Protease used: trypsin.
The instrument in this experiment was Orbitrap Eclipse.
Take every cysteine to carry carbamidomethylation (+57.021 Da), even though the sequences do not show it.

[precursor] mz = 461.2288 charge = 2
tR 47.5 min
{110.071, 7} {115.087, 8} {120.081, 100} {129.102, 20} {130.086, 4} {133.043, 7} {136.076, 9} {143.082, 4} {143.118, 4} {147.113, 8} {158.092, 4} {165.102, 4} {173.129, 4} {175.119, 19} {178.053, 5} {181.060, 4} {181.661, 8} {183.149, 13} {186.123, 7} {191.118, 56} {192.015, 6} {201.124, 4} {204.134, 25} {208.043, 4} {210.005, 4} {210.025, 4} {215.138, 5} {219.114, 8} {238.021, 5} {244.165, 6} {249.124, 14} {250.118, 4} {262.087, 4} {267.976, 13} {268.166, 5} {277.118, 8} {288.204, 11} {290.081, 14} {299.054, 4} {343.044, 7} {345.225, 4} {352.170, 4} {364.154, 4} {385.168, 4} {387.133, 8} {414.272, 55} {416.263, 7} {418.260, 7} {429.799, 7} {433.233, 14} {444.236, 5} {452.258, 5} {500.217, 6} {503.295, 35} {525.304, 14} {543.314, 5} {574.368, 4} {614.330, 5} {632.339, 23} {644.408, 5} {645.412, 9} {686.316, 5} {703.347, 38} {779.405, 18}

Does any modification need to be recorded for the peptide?
No, none to report.

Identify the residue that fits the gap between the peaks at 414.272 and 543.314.
Measured gap 129.042 versus residue mass 129.043: a match to glutamate (E).

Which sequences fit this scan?
AFCEPIGK
Confidence: 99%
Also possible: none in contention

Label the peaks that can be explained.
Imm-F at 120.081; y1-H2O at 129.102; y1-NH3 at 130.086; Imm-C(cam) at 133.043; y1 at 147.113; y2-H2O at 186.123; a2 at 191.118; y2 at 204.134; b2 at 219.114; int. CE-CO at 262.087; int. PIG at 268.166; int. CE at 290.081; int. CEP at 387.133; y4 at 414.272; int. CEPI at 500.217; y5-H2O at 525.304; y5 at 543.314; y6-NH3 at 686.316; y6 at 703.347

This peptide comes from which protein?
Possible molybdopterin biosynthesis protein MoeW (moeW, P95234), residues 116 to 123.